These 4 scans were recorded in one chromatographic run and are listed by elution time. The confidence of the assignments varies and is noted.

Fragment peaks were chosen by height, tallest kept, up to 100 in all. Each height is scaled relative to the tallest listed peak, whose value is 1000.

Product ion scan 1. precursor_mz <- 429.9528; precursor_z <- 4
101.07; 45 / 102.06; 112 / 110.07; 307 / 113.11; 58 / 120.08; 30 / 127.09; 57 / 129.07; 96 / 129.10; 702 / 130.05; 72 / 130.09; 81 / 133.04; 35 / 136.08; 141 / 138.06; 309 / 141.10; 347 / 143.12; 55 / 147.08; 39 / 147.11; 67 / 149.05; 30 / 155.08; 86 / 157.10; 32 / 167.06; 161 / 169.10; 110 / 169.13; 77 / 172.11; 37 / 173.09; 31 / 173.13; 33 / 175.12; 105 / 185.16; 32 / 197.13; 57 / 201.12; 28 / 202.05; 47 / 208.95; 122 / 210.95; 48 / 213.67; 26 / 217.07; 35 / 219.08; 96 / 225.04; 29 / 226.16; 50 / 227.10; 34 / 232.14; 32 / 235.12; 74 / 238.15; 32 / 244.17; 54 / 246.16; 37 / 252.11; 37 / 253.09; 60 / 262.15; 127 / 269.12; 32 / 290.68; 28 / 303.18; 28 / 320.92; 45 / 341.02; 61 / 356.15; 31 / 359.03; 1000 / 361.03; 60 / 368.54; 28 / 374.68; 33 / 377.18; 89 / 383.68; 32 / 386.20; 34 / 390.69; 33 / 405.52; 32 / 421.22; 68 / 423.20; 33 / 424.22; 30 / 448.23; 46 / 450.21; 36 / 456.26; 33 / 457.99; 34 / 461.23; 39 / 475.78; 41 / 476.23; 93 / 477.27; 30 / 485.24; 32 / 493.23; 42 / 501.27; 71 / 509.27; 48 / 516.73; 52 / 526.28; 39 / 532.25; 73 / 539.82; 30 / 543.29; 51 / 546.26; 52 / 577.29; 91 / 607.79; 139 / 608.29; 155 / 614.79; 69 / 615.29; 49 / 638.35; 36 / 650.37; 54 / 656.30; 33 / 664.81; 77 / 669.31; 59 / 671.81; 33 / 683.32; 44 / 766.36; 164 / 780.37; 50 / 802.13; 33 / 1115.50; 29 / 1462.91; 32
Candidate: not identified

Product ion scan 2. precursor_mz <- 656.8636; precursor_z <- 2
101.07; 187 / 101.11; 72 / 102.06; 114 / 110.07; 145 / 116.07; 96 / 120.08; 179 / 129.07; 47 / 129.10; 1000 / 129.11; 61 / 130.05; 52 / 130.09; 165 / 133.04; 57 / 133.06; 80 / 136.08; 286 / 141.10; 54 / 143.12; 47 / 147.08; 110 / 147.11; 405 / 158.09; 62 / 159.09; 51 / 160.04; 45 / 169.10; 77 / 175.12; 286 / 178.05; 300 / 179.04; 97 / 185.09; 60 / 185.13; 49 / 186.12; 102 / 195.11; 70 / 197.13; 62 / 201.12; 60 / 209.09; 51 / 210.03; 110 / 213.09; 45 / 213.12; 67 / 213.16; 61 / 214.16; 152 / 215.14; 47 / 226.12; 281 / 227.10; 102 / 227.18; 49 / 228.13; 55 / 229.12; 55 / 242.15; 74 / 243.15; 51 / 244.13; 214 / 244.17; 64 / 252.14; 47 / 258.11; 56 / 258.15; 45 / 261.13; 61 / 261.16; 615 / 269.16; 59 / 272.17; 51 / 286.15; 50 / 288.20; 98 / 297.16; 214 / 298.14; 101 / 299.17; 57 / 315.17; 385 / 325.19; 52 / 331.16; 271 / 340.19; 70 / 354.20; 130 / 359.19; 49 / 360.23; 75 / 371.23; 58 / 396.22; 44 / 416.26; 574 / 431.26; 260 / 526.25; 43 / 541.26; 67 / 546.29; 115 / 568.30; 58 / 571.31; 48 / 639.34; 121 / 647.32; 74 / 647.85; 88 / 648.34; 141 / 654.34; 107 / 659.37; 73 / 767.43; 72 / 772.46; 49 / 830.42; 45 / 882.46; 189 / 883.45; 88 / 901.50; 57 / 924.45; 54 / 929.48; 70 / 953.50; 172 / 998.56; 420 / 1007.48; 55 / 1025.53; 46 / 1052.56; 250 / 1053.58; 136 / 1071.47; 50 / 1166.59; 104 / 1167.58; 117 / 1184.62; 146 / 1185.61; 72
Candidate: unidentified

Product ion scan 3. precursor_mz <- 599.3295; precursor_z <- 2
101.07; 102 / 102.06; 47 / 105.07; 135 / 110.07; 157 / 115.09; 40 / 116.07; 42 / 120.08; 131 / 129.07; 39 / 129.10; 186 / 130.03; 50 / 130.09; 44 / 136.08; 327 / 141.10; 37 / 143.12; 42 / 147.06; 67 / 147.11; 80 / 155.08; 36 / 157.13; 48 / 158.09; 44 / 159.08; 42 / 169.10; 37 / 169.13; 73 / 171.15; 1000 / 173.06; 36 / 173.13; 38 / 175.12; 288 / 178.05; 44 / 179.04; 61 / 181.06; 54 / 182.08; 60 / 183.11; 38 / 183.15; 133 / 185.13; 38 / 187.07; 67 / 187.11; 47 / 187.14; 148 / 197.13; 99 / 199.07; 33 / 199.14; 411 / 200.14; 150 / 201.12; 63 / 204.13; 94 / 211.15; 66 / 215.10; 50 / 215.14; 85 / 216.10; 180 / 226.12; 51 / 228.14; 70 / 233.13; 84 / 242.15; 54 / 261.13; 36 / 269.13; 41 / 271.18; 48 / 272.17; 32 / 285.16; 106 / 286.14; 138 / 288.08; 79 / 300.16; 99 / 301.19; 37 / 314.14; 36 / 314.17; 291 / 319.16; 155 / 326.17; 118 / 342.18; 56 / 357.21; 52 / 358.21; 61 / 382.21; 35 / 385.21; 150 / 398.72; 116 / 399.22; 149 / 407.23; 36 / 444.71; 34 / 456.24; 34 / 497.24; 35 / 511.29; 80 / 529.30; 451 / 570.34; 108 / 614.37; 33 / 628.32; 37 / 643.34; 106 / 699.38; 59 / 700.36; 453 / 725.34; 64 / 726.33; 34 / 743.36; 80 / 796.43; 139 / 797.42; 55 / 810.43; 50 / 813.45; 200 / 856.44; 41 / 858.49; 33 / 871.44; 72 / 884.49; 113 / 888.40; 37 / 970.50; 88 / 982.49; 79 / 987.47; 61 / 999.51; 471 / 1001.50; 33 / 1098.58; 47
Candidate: no reliable match

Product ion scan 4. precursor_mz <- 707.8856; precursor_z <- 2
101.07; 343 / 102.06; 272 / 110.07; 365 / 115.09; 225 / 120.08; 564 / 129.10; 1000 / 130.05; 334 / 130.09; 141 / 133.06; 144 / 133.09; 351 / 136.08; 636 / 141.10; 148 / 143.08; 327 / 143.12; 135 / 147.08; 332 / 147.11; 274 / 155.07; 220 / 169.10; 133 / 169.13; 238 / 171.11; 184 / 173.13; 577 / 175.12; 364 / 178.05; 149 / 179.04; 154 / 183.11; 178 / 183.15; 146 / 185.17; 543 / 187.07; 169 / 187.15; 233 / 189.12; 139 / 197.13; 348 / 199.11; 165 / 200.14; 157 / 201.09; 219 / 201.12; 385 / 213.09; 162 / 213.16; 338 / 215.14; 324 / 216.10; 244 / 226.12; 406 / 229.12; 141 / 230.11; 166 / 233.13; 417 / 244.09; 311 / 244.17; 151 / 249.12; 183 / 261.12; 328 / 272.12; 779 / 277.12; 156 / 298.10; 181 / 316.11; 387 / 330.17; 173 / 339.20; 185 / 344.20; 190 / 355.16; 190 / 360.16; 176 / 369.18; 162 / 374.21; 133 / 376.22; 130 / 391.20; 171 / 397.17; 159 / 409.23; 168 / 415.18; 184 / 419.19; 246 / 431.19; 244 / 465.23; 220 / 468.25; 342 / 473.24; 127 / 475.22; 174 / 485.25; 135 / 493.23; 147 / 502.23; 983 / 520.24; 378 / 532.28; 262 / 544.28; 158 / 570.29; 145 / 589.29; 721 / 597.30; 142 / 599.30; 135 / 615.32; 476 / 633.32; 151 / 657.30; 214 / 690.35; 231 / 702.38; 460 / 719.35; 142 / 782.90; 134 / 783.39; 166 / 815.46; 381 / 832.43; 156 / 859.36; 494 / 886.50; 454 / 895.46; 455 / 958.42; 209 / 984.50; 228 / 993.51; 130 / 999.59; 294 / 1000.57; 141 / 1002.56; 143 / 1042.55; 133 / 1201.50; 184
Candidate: EGEVIAIIGPSGSGK selected as M+1
How sure: confident, 99%
Alternatives: nothing close
Peaks accounted for: a1 102.06, y1-18 129.10, y1-17 130.09, y1 147.11, b2 187.07, b3-18 298.10, b3 316.11, b4-18 397.17, b4 415.18, y6 532.28, y7 589.29, b6 599.30, y8 702.38, y9 815.46, y10 886.50, y11 999.59

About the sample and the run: Digestion of the proteins employed trypsin. Recorded with HCD fragmentation (instrument: Q Exactive).